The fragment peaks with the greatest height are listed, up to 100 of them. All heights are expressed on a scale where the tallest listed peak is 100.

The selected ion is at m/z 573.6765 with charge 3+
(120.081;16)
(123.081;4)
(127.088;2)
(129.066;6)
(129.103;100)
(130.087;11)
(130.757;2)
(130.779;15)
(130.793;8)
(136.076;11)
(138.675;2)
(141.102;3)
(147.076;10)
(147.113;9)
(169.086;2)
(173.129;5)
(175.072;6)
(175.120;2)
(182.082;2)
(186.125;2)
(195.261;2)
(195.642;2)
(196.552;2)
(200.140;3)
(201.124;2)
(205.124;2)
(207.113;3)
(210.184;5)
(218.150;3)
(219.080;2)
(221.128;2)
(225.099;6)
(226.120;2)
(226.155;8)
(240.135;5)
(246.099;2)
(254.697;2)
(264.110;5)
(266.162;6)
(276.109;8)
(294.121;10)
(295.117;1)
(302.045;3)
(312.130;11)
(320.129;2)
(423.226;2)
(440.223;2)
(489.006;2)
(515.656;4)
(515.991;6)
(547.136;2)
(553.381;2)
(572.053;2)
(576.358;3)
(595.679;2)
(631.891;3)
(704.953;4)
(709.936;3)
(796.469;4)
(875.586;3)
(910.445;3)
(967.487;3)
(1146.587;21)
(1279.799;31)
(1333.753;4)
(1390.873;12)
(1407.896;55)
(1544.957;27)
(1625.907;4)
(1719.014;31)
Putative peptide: SSHKTFRIKRFLAK 0.90
Monoisotopic mass: 1718.0104 Da
Cleavages seen: 6 of 13
Protein: Large ribosomal subunit protein eL39 (RPL39, P62891)
Residues: 2-15
Taxon: Homo sapiens
Neutral mass: 1718.008 Da
Matched peaks:
imm F 120.081
y_1-H2O 129.103
y_1-NH3 130.087
a_2 147.076
y_1 147.113
b_2 175.072
y_2-H2O 200.140
y_2-NH3 201.124
y_2 218.150
b_3-H2O 294.121
b_3 312.130
b_4 440.223
y_12 3+ 515.656
y_12 3+ iso1 515.991
y_10-NH3 2+ 631.891
y_7 875.586
y_10 1279.799
y_11-NH3 1390.873
y_11 1407.896
y_12 1544.957
parent 1719.014

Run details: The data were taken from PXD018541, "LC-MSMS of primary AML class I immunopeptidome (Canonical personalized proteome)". Derived from Homo sapiens. Recorded for this sample: material: leukemic blasts; clinical group: acute myeloid leukemia; extract: MHC class I peptides. No enzymatic digestion preceded the measurement of these peptides. Spectrometer: Q Exactive HF.